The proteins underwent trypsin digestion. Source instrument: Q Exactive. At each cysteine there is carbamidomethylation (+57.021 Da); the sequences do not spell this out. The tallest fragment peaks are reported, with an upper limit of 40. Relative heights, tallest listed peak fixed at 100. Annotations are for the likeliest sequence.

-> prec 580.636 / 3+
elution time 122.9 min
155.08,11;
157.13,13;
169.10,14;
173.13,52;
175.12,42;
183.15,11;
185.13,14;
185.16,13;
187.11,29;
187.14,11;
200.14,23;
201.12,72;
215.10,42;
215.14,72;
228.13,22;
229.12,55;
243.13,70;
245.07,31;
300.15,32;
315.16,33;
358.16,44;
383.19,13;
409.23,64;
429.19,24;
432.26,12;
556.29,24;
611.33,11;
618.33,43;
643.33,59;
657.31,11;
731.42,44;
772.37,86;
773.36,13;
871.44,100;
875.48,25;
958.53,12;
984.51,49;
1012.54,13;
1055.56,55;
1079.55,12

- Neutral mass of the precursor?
  First m/z − 1.00728, then × 3: 1738.886 Da.

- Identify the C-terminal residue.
  Arginine, R.

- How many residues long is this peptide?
  Length: 15 residues.

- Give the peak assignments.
  871.44 is y7; 772.37 is y6; 215.14 is int LE-CO; 201.12 is int DL-CO; 243.13 is int LE; 409.23 is y3; 643.33 is y5; 1055.56 is y9; 229.12 is int DL; 984.51 is y8; 358.16 is int DLE; 175.12 is y1; 215.10 is b2; 300.15 is int DIA; 245.07 is int ED; 187.11 is a2; 429.19 is int EDIA; 556.29 is y4; 185.13 is int IA; 157.13 is int IA-CO; 1079.55 is b10-H2O

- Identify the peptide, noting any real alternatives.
  VDLEDIAIVESFPHR - near certain

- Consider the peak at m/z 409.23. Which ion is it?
  Peak m/z 409.23 -> y3: the last 3 residues (PHR), charge 1+.

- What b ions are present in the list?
  b2.

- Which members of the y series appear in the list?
  y1, y3, y4, y5, y6, y7, y8 and y9.

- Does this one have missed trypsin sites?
  There are none.